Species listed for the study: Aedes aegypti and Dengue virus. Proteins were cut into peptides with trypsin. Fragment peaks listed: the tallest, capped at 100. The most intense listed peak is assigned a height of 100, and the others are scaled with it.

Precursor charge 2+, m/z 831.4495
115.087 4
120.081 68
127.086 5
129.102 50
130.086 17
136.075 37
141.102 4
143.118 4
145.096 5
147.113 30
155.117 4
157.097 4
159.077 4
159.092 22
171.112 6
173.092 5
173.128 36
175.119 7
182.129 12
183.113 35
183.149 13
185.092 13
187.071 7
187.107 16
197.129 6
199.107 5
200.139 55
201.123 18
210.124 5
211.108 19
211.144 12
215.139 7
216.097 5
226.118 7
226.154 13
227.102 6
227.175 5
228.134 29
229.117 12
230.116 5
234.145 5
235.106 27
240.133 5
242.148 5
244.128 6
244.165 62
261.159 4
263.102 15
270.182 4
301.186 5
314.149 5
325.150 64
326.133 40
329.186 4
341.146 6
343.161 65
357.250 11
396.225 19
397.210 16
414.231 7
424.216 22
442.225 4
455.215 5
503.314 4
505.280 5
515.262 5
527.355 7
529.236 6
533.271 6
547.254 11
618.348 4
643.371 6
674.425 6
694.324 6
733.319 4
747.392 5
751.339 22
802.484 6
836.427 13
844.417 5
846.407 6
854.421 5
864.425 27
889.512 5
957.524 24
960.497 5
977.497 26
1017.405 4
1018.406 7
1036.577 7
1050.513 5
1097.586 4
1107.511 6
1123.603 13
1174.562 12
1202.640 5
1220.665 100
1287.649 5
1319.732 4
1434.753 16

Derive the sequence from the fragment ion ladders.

The neutral mass of the precursor (m/z 831.4495, 2+) is 1660.884 Da.

y ions: C-terminus first, starting mass water plus a proton (19.018):
y1 147.113: +128.095 = K
y2 244.165: +97.052 = P
y3 357.250: +113.085 = L/I
y5 527.355: +170.105 = maybe A + V, or G + L/I; order not shown
y6 674.425: +147.070 = F
y? 802.484: +128.059 = maybe Q, or A + G; order not shown
y? 889.512: +87.028 = S
y? 1036.577: +147.065 = F
y? 1123.603: +87.026 = S
y? 1220.665: +97.062 = P
y? 1319.732: +99.067 = V
y? 1434.753: +115.021 = D
Remaining mass between the last y ion and MH+: 227.14 = maybe A + R, or L/I + N, or Q + V; order not shown

In the b series, reading runs from the N-terminus and begins at a proton (1.007):
b2 228.134: +227.127 = maybe A + R, or L/I + N, or Q + V; order not shown
b3 343.161: +115.027 = D
b4 442.225: +99.064 = V

These singly charged ions give only part of the sequence: <gap 227.127>DVPSFS<gap 128.059>F<gap 170.105>LPK. L = Leu or Ile.

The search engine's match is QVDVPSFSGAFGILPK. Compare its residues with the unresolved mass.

QV accounts for the 227.127 gap (calc. 227.127).
GA accounts for the 128.059 gap (calc. 128.059).
GI accounts for the 170.105 gap (calc. 170.106).
Calculated mass 1660.882 Da; observed 1660.884 Da.

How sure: 99%
Peaks accounted for: imm(F) at 120.081 | y1-H2O+ at 129.102 | y1-NH3+ at 130.086 | internal GI-CO at 143.118 | y1+ at 147.113 | internal PS-CO at 157.097 | internal GI at 171.112 | internal LP-CO at 183.149 | internal PS at 185.092 | internal VP at 197.129 | a2+ at 200.139 | b2-H2O+ at 210.124 | b2-NH3+ at 211.108 | internal LP at 211.144 | internal SGA at 216.097 | y2-H2O+ at 226.154 | internal IL at 227.175 | b2+ at 228.134 | internal SF at 235.106 | y2+ at 244.165 | b3-H2O+ at 325.150 | b3-NH3+ at 326.133 | b3+ at 343.161 | y3+ at 357.250 | a4+ at 414.231 | b4-H2O+ at 424.216 | b4+ at 442.225 | y5+ at 527.355 | internal PSFSGA at 547.254 | y6+ at 674.425 | y8+ at 802.484 | y9+ at 889.512 | y10+ at 1036.577 | y11+ at 1123.603 | b12-H2O+ at 1174.562 | y12-H2O+ at 1202.640 | y12+ at 1220.665 | b13-H2O+ at 1287.649 | y13+ at 1319.732 | y14+ at 1434.753